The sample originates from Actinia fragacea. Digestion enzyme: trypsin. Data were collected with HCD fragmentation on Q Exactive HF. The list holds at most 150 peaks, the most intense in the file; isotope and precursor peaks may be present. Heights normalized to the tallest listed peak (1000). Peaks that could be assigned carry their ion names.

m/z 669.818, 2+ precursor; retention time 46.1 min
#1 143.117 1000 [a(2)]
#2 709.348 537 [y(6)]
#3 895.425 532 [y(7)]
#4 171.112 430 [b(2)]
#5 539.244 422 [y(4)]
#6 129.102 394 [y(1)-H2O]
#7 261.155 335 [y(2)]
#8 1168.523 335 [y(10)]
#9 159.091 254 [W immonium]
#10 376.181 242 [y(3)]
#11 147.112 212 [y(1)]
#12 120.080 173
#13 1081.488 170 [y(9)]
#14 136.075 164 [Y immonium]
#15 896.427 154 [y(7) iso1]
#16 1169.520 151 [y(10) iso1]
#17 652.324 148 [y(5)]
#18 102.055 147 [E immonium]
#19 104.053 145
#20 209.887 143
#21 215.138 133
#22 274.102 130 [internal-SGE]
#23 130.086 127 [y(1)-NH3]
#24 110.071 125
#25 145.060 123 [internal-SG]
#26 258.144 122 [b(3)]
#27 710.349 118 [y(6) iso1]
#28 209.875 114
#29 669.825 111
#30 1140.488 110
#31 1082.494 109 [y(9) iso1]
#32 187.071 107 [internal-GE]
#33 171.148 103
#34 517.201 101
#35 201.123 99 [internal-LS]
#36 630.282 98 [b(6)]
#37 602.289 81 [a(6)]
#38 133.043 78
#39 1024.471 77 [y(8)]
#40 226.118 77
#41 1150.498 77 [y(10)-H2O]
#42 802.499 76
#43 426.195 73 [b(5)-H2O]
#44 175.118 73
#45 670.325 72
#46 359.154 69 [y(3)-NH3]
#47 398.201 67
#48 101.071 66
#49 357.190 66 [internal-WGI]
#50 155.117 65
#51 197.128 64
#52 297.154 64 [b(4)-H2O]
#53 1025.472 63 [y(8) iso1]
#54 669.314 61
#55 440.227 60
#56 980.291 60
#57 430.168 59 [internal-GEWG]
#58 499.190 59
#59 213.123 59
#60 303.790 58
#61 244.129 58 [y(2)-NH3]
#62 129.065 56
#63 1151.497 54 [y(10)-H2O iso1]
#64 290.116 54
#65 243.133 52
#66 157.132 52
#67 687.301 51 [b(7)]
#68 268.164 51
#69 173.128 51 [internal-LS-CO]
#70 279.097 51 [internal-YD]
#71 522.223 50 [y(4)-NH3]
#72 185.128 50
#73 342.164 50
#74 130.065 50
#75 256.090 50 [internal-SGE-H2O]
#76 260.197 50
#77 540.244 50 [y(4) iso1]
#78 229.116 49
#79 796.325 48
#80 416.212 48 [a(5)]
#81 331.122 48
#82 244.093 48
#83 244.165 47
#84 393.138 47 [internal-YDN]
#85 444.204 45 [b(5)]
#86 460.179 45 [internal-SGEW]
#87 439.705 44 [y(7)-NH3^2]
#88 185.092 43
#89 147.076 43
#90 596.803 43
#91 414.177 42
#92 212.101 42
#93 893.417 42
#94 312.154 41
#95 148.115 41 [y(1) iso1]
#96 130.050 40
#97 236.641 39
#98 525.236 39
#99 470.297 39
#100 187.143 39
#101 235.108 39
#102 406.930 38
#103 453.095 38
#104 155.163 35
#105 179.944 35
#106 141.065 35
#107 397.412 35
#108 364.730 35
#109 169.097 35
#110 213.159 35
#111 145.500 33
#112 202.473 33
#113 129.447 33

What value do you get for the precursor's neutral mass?
Subtract 1.00728 from the m/z and multiply the result by 2: 1337.621 Da.

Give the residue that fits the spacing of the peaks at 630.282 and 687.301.
A difference of 57.019 is observed; it matches glycine (G), residue mass 57.021.

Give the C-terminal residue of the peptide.
Residue: lysine (K).

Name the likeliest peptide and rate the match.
{"GLSGEWGIYDNK": "very strong, 99%"}

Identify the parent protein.
Uncharacterized protein LOC116305772 (LOC116305772, A0A6P8J095, Actinia tenebrosa), residues 172 to 183.